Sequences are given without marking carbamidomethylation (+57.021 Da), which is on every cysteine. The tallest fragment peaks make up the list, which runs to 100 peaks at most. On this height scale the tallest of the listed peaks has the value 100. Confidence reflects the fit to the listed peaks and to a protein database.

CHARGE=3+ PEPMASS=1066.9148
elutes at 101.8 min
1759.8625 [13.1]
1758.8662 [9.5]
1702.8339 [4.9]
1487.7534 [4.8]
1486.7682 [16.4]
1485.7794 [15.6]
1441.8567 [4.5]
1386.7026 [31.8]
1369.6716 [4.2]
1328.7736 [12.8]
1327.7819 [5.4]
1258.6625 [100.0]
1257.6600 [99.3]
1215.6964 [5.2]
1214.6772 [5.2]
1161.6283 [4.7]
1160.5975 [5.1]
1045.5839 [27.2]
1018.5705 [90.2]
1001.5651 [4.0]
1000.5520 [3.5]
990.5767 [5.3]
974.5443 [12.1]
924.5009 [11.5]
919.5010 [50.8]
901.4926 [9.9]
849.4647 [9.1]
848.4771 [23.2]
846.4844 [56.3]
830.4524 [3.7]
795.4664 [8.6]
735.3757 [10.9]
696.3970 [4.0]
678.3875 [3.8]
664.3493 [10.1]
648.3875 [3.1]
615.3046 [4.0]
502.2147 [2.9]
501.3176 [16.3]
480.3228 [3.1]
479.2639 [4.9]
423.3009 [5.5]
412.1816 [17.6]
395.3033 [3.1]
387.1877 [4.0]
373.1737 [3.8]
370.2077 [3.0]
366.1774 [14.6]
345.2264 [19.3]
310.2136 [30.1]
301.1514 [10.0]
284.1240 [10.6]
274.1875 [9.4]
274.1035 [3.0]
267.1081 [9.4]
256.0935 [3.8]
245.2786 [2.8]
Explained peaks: y2 +VR 274.1875, y3 +A 345.2264, y5 +GV 501.3176, y6 +F 648.3875, y8 +PT 846.4844, y9 +Q 974.5443, y10 +A 1045.5839, y11 +D 1160.5975, y12 +P 1257.6600, y13 +E 1386.7026, y14 +V 1485.7794, y17 +GSE 1758.8662, b2 +EH 267.1081, b3 +V 366.1774, b4 +I 479.2639, b6 +GQ 664.3493, b7 +A 735.3757, b8 +L 848.4771, b9 +A 919.5010, b10 +V 1018.5705, b12 +PV 1214.6772, b13 +L 1327.7819, y13-NH3 1369.6716, b8-H2O 830.4524, b9-H2O 901.4926, b10-H2O 1000.5520, a10 990.5767, int GSE-H2O 256.0935, int GSE 274.1035, int PDA 284.1240, int PVL 310.2136, int IGQA 370.2077, int GSEV 373.1737, int IGSE 387.1877, int PDAQ 412.1816, int PVLI 423.3009, int PVLIG 480.3228, y12 M+1 1258.6625, y17 M+1 1759.8625
Best match: EHVIGQALAVPVLIGSEVEPDAQPTFGVAVR 0.99
Mods: none; Calculated monoisotopic mass: 3197.7085 Da; Mass error: +4.4 ppm; Share of listed intensity explained: 87%; Measured neutral mass: 3197.723 Da; Residues the ladder does not order: E1-H2, G5-Q6, P11-V12, G15-E17, P24-T25, G27-V28, V30-R31

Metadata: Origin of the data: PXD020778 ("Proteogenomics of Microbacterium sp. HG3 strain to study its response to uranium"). Organism(s): Microbacterium sp. Conditions of this sample: strain: HG3. Cleaved with trypsin. Instrument for these spectra: Q Exactive HF.